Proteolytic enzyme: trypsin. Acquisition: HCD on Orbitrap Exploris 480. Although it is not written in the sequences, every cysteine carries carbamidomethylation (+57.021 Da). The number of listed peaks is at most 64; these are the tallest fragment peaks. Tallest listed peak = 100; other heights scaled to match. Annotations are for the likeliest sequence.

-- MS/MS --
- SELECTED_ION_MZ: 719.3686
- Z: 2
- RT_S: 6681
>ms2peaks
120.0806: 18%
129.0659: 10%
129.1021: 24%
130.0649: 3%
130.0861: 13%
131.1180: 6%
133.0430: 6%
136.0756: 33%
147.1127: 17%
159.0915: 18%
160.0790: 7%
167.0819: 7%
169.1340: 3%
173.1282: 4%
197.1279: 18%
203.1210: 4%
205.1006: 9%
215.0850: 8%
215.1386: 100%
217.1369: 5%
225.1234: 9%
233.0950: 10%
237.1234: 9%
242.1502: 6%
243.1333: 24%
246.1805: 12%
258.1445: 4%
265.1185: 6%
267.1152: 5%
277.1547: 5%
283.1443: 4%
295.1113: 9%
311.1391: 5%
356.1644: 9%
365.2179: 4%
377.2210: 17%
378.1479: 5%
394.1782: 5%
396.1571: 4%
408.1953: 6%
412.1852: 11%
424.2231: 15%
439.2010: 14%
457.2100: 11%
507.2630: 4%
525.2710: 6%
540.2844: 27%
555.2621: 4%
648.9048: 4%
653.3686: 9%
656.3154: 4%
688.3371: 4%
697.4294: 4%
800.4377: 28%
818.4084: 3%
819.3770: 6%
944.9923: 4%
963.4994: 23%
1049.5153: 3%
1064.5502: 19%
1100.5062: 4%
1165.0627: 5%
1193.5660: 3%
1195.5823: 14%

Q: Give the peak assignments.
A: 120.0806 Imm-F | 129.1021 y1-H2O | 130.0861 y1-NH3 | 136.0756 Imm-Y | 147.1127 y1 | 205.1006 int MT-CO | 215.0850 int MT-H2O | 215.1386 a2 | 225.1234 b2-H2O | 233.0950 int MT | 237.1234 int TY-CO | 243.1333 b2 | 246.1805 y2 | 265.1185 int TY | 267.1152 int YM-CO | 277.1547 int IY | 283.1443 int YF-CO | 295.1113 int YM | 311.1391 int YF | 356.1644 b3-H2O | 377.2210 y3 | 378.1479 int MTY-H2O | 394.1782 int YMV | 396.1571 int MTY | 408.1953 int IYM | 412.1852 int TYF | 424.2231 int YFI | 457.2100 b4-H2O | 507.2630 int IYMV | 525.2710 int TYFI | 540.2844 y4 | 555.2621 int FIYM | 653.3686 y5 | 800.4377 y6 | 963.4994 y7 | 1064.5502 y8 | 1195.5823 y9

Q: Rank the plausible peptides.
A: EIMTYFIYMVK - 0.90

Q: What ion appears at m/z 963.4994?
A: Ion y7 is the peak at m/z 963.4994: the last 7 residues (YFIYMVK), charge 1+.

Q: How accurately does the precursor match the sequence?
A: The calculated value is m/z 719.3615, and the resulting error is +9.9 ppm.